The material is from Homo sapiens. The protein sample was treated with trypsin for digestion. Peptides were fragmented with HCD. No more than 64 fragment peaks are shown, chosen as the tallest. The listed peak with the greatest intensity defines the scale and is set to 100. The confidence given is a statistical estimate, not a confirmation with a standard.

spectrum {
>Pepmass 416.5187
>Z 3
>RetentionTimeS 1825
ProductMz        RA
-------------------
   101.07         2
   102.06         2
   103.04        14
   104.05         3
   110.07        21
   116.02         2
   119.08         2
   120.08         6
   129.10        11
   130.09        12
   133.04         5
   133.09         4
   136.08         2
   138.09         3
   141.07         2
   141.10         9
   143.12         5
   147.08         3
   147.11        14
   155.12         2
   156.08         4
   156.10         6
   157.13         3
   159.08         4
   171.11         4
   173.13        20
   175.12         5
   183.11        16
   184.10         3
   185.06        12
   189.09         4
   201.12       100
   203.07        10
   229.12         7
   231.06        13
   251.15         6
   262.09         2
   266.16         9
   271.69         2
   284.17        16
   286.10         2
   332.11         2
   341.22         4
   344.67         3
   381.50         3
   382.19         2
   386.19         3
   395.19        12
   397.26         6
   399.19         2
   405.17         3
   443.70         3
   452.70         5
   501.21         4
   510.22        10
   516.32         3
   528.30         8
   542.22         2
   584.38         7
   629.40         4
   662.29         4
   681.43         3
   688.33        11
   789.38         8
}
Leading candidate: DLDDTC(cam)MLHK (confident)
Modified residues: carbamidomethylation on C6
Molecular formula: C50H82N14O19S2
Mass error: +1.7 ppm
Share of listed intensity explained: 63%
Bond coverage: 8 of 9
Source protein: Histone-lysine N-methyltransferase SETD2 (SETD2, Q9BYW2)
Species: Homo sapiens
Neutral mass: 1246.534 Da
Order not shown by the fragments: D1-L2
Matched peaks: a2 at 201.12 | imm. H at 110.07 | y2 at 284.17 | y1 at 147.11 | int(DD) at 231.06 | y1-NH3 at 130.09 | y6++ at 395.19 | y5 at 688.33 | y1-H2O at 129.10 | int(DD-CO) at 203.07 | y8++ at 510.22 | y2-H2O at 266.16 | y4 at 528.30 | y6 at 789.38 | b2 at 229.12 | int(LH) at 251.15 | y3 at 397.26 | y7++ at 452.70 | imm. C(cam) at 133.04 | y8-H2O++ at 501.21 | y5++ at 344.67 | imm. M at 104.05 | y6-H2O++ at 386.19 | y7-H2O++ at 443.70 | int(MLH) at 382.19 | int(TC(cam)) at 262.09 | int(C(cam)MLH) at 542.22 | int(DDT) at 332.11